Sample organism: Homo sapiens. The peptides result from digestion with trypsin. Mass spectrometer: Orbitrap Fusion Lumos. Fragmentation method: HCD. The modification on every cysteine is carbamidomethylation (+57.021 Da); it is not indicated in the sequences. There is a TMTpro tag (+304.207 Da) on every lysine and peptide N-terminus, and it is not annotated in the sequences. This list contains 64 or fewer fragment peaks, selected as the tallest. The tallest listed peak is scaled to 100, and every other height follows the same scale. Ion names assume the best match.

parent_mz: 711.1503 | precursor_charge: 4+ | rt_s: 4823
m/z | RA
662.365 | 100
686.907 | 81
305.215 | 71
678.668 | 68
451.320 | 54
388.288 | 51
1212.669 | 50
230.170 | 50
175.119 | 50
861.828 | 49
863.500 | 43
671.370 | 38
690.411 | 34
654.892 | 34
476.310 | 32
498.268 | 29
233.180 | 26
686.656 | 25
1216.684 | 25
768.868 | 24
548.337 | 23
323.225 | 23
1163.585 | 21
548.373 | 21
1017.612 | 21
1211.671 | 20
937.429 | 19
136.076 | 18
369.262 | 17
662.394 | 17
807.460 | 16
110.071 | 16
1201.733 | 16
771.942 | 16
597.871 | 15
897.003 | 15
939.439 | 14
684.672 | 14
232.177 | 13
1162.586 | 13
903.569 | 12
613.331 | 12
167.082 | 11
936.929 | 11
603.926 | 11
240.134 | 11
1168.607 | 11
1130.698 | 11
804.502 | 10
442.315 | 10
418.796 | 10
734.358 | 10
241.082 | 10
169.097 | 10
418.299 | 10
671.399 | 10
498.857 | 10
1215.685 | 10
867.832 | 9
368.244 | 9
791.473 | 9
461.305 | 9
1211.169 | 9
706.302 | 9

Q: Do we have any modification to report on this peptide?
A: Modified: yes (phosphorylation on S14).

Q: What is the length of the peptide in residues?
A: A total of 17 residues.

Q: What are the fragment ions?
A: 175.119 y1 +R | 368.244 y3(2+) +QK | 369.262 b1(2+) +K | 418.796 b2(2+) +V | 476.310 b3(2+) +D | 548.337 b5(2+) +GS | 597.871 b6(2+) +V | 654.892 b7(2+) +N | 690.411 b8(2+) +A | 771.942 b9(2+) +Y | 807.460 b10(2+) +A | 804.502 y4-H3PO4 | 903.569 y5-H3PO4 | 1017.612 y6-H3PO4 | 1130.698 y7-H3PO4 | 1201.733 y8-H3PO4 | 897.003 y14-H3PO4(2+) | 686.656 p-H3PO4(4+) | 136.076 immonium Y | 305.215 cleaved tag | 686.907 p-H3PO4(4+) isotope

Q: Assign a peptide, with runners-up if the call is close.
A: KVDGSVNAYAINVS(ph)QKR 99%

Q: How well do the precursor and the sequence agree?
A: The calculated value is m/z 711.1506, and the resulting error is -0.4 ppm.